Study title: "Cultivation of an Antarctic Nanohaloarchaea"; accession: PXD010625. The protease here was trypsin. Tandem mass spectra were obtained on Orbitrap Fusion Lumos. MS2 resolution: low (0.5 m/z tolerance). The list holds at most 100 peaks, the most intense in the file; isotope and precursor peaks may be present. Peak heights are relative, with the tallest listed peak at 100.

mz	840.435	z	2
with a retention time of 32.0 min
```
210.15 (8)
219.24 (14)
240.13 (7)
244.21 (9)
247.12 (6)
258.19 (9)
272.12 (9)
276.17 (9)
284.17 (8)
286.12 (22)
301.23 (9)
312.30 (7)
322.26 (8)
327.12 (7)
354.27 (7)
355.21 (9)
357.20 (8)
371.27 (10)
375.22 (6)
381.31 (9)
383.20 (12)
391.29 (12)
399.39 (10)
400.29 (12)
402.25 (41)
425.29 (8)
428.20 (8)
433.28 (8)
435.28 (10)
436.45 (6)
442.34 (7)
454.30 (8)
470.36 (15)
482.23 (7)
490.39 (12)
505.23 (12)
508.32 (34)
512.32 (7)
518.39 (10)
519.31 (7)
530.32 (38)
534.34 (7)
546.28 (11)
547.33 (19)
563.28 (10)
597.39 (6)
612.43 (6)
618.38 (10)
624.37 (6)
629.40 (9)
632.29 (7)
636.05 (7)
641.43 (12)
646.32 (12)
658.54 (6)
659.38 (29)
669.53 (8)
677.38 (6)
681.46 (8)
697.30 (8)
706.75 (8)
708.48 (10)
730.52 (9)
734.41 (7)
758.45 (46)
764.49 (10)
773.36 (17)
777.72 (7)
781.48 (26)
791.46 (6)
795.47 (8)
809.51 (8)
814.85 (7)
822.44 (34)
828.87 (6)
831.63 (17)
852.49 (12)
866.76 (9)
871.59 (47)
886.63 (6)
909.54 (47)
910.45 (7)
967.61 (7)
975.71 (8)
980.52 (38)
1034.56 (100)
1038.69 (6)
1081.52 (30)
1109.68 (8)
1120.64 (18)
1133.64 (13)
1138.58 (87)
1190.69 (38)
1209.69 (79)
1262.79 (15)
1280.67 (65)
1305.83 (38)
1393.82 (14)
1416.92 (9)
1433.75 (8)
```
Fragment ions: 219.24 a2, 247.12 b2, 357.20 b3-H2O, 375.22 b3, 402.25 y5, 490.39 b4, 512.32 y6-H2O, 530.32 y6, 547.33 b5, 618.38 a6, 629.40 b6-NH3, 641.43 y7-H2O, 646.32 b6, 659.38 y7, 758.45 y8, 781.48 a7, 791.46 b7-H2O, 809.51 b7, 831.63 prec-H2O++, 871.59 y9, 1034.56 y10, 1133.64 y11, 1190.69 y12, 1305.83 y13, 1433.75 y14
Top candidate: VFQDGVYIVEKPTGGA - high
Modifications: none | Chemical formula: C77H118N18O24 | Theoretical neutral mass: 1678.8566 Da | Intensity explained: 36% | Bond coverage: 10 of 15 | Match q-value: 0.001 | Neutral mass: 1678.855 Da